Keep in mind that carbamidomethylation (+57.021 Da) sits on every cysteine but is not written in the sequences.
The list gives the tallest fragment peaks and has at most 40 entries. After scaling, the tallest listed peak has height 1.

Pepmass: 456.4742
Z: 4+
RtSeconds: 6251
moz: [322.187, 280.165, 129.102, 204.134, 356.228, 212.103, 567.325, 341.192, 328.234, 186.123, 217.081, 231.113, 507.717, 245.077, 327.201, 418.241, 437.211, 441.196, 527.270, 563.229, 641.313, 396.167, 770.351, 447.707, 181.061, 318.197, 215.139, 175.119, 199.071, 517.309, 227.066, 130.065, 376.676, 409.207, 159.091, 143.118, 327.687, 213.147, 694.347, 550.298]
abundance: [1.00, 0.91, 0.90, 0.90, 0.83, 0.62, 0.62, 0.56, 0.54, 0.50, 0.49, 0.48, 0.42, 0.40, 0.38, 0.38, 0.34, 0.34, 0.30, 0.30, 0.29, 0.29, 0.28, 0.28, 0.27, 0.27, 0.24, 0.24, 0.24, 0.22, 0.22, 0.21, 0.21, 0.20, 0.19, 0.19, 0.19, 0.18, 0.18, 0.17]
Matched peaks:
- y_2, 204.134
- y_3, 341.192
- y_4, 527.270
- y_5, 641.313
- y_6, 770.351
- y_8^2, 507.717
- b_2, 186.123
- b_4, 356.228
- b_6, 567.325
- y_1-H2O, 129.102
- y_6-H2O^2, 376.676
- y_7-H2O^2, 441.196
- y_9-H2O^2, 563.229
- b_6-NH3, 550.298
- a_4, 328.234
- Imm-W, 159.091
ID: GKGIPNIEDEENWHGK
Match probability: 0.99
Calculated monoisotopic mass: 1821.8646 Da
Matched intensity: 47%
Cleavages seen: 9 of 15
Source protein: Transketolase (TRIADDRAFT_37809, B3S0U4)
Protein positions: 249-264
Residues the ladder does not order: G1-K2, G3-I4, P5-N6, I7-E8, D9-E10, G15-K16

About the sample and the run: Organism of origin: Trichoplax sp. H2. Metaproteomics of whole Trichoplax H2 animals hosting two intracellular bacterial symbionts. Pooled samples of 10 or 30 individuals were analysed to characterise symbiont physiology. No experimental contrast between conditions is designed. Digestion: trypsin. Fragmentation by HCD; spectra measured on Q Exactive.